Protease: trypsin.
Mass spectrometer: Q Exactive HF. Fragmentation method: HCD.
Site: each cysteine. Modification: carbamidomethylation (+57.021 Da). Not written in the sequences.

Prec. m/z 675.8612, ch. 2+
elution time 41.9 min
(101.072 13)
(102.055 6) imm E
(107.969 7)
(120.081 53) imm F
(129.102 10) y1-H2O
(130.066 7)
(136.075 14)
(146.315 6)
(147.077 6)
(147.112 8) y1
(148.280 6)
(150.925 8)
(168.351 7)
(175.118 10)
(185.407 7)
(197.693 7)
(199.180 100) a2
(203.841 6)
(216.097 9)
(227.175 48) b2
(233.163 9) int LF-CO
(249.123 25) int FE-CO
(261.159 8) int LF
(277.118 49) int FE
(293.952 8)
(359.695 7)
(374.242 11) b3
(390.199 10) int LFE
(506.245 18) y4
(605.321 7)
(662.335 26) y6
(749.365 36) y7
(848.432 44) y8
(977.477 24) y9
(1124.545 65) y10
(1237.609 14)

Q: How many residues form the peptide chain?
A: Number of residues: 12.

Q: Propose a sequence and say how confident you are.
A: ILFEVSGVTEEK - firm, 99%

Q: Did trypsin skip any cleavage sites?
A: Zero missed sites.

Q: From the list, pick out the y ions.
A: y1, y4, y6, y7, y8, y9 and y10.